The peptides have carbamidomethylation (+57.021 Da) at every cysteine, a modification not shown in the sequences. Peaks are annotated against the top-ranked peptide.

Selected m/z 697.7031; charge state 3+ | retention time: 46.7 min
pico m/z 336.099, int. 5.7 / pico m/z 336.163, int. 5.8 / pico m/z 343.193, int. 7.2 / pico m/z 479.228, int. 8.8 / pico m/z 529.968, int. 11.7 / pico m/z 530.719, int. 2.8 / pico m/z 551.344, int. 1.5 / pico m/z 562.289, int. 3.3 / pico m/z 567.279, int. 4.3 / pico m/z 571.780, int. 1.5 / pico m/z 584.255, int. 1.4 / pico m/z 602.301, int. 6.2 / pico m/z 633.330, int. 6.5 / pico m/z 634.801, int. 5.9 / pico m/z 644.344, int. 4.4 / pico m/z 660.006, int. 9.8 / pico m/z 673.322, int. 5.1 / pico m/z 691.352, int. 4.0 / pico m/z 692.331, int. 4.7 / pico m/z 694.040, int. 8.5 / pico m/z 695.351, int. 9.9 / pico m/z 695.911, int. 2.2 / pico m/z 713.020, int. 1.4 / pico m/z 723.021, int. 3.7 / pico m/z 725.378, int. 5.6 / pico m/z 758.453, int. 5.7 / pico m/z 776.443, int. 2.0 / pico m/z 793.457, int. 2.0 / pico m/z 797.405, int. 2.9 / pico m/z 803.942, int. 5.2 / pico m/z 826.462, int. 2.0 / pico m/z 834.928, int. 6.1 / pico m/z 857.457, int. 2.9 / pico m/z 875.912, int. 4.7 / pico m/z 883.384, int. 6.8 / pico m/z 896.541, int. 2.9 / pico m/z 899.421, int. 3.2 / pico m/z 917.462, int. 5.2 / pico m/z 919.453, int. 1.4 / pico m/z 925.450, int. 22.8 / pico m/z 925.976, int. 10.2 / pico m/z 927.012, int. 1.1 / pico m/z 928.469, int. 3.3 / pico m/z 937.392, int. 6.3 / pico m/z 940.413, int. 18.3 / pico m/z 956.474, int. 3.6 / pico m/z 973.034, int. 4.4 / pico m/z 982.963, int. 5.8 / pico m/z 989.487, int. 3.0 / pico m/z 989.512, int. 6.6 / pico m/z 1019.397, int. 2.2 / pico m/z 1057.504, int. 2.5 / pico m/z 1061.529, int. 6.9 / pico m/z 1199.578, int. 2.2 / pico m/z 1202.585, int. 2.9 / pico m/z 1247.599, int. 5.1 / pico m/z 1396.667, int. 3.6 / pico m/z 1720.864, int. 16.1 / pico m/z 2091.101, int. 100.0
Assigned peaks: {"y4": 551.34, "y10^2+": 633.33, "y17^3+": 660.01, "y12^2+": 725.38, "y6-NH3": 776.44, "y6": 793.46, "b8": 826.46, "b15^2+": 834.93, "y16^2+": 925.45, "y17^2+": 989.51, "b11": 1199.58, "y15": 1720.86, "precursor": 2091.10}
Interpretation: IKEDGVAIDEEVNQKLYK [high]
PTMs: none
Chemical formula: C92H151N23O32
Precursor error: -1.0 ppm
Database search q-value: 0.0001
Organism: Flavobacterium johnsoniae
Neutral mass: 2090.087 Da

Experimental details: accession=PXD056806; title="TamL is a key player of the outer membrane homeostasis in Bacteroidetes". Material from Flavobacterium johnsoniae was analysed. Sample details: medium: CYE medium. Protein cleavage by trypsin. MS instrument: timsTOF Pro.